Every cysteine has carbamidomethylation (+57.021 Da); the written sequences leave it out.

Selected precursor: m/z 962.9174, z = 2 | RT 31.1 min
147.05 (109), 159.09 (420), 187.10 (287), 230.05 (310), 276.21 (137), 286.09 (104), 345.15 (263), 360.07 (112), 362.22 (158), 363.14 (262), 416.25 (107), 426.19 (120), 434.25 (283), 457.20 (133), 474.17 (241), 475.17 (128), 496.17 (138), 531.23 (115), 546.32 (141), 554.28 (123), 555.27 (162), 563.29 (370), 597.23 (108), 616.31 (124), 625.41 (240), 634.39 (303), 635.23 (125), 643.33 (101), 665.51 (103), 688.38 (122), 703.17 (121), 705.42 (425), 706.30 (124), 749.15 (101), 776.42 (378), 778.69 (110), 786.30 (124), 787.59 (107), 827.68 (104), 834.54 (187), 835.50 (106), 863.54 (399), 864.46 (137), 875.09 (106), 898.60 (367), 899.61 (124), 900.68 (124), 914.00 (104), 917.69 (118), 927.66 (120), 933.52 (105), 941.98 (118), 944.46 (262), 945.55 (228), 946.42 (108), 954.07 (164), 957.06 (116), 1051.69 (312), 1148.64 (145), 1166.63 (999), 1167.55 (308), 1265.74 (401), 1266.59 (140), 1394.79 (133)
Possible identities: {"SVNDDEVDSTSAAAEASEK": 0.99}
Precursor mass error: +1.1 ppm
Matched intensity: 57%
Backbone bonds with an ion: 15 of 18
Protein: Uncharacterized protein (TGME49_220900, S8GTQ4)
Location: 120-138
Taxon: Toxoplasma gondii
Observed mass: 1923.820 Da
Order not fixed by the main ion series: S1-V2, N3-D4, S9-T10
Fragment ions: 1166.63 = y12; 705.42 = y7; 159.09 = a2; 1265.74 = y13; 863.54 = y9; 776.42 = y8; 563.29 = y5; 1051.69 = y11; 1167.55 = y12 isotope; 634.39 = y6; 187.10 = b2; 434.25 = y4; 363.14 = y3; 944.46 = b9-NH3; 954.07 = prec-H2O 2+; 546.32 = y5-NH3; 1266.59 = y13 isotope; 276.21 = y2; 864.46 = y9 isotope; 1394.79 = y14; 635.23 = y6 isotope; 706.30 = y7 isotope; 688.38 = y7-NH3; 531.23 = b5; 147.05 = y1; 416.25 = b4; 643.33 = b6-NH3

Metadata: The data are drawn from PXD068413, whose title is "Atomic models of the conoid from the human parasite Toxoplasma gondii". The origin of the sample is Toxoplasma gondii. The proteins underwent trypsin digestion. MS/MS acquired on Orbitrap Eclipse. Expect fragment mass errors of up to 0.5 m/z.